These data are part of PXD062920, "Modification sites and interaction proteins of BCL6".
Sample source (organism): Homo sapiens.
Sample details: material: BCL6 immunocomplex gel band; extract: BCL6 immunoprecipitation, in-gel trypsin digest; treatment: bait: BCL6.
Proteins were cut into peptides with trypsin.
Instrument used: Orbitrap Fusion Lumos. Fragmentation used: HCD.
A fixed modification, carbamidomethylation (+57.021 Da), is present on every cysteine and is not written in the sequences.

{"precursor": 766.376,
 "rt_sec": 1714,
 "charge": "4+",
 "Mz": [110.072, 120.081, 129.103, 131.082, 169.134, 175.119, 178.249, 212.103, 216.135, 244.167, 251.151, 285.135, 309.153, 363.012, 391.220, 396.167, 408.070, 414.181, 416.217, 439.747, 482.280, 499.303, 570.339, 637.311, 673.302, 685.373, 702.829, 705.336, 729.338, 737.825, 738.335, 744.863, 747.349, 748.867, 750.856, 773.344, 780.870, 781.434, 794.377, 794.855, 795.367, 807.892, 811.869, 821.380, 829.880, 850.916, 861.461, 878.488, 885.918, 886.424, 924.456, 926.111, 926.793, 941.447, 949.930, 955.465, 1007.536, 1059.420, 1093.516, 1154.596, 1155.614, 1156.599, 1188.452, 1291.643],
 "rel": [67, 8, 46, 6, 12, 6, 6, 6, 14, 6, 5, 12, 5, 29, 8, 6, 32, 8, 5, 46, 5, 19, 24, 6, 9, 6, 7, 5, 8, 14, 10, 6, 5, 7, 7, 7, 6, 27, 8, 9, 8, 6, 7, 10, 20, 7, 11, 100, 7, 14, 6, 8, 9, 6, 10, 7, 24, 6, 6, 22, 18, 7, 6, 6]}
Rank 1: ASKEEERPSSEDEIALHFEPPNAPLNR, very high, 99%
Theoretical neutral mass: 3061.4741 Da; Share of listed intensity explained: 60%; Bond coverage: 13 of 26; Protein's organism: Homo sapiens; Measured neutral mass: 3061.475 Da; Stretches of unproven order: A1-K3, E5-D12, I14-A15, P21-N22, P24-N26
Peak annotations: 110.072 -> immonium H | 120.081 -> immonium F | 131.082 -> a2 | 175.119 -> y1 | 212.103 -> int. PN | 216.135 -> int. SK | 251.151 -> int. LH | 285.135 -> int. HF | 391.220 -> y7(2+) | 396.167 -> int. HFE-18 | 414.181 -> int. HFE | 416.217 -> b4 | 439.747 -> y8(2+) | 482.280 -> y4-17 | 499.303 -> y4 | 570.339 -> y5 | 673.302 -> b12(2+) | 737.825 -> b13(2+) | 781.434 -> y7 | 821.380 -> b15-17(2+) | 829.880 -> b15(2+) | 861.461 -> y8-17 | 878.488 -> y8 | 886.424 -> b16(2+) | 926.111 -> y24(3+) | 1007.536 -> y9 | 1154.596 -> y10 | 1291.643 -> y11